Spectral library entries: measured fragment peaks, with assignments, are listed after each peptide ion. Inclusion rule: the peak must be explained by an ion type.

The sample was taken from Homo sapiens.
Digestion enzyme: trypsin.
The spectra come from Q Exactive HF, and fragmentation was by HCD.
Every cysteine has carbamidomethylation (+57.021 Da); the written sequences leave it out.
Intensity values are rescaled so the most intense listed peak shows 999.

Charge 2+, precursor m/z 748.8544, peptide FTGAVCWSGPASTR
120.081	363	immonium F
129.066	52	int. GA
133.043	76	immonium C(cam)
143.118	141	int. AV-CO
159.077	51	int. TG
171.113	52	int. AV
175.119	350	y1
221.128	218	a2
230.113	178	int. TGA
231.113	82	b2-H2O
249.123	64	b2
288.134	282	b3-H2O
306.145	75	b3
349.188	149	a4
363.200	45	y3
377.183	260	b4
571.284	45	y6-NH3
588.308	359	y6
675.342	519	y7
861.426	483	y8
1021.451	999	y9
1120.506	330	y10
1248.584	321	y12
How sure: 99%

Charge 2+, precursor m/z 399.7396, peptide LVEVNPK
70.065	222	immonium P
72.081	289	immonium V
84.044	42	immonium E-H2O
84.081	141	immonium K-NH3
86.096	999	immonium L/I
102.055	94	immonium E
129.102	147	y1-H2O
130.087	26	y1-NH3
147.112	38	y1
185.165	409	a2
244.165	285	y2
341.180	29	y3-NH3
358.207	112	y3
457.275	103	y4
568.311	32	y5-H2O
586.321	228	y5
685.380	41	y6
How sure: 99%

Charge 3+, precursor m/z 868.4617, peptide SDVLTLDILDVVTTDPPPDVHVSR
185.165	22	int. VL-CO
187.107	23	int. VS
187.144	17	int. LT-CO
201.124	42	int. VT
203.066	66	b2
213.159	20	int. VL
215.103	27	int. DV
215.139	27	int. LT
229.118	34	int. LD
262.151	20	y2
274.139	21	a3
302.135	192	b3
328.186	39	int. DVL
330.167	40	int. TLD
342.203	39	int. LDI
405.215	21	y7^2
415.216	35	b4
417.202	21	int. VTTD
441.270	19	int. ILDV
453.744	129	y8^2
457.228	54	int. DILD
498.260	73	b5-H2O
502.270	177	y9^2
516.264	38	b5
597.349	102	y5
611.344	34	b6-H2O
726.370	26	b7-H2O
744.377	31	b7
809.428	92	y7
839.453	26	b8-H2O
857.469	26	b8
906.481	124	y8
986.510	39	y9-NH3
1003.533	999	y9
1118.565	36	y10
1219.608	24	y11
1320.658	65	y12
1419.730	44	y13
How sure: 90%

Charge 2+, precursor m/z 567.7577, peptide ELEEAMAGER
84.044	313	immonium E-H2O
86.096	900	immonium L/I
102.055	627	a1
112.087	74	immonium R-NH3
175.119	491	y1
215.139	999	a2
225.123	406	b2-H2O
241.082	305	int. EE-H2O
243.134	220	b2
259.092	213	int. EE
354.167	124	b3-H2O
361.185	305	y3
432.221	581	y4
483.209	75	b4-H2O
563.260	633	y5
634.300	822	y6
763.341	726	y7
874.366	103	y8-H2O
892.381	665	y8
How sure: 99%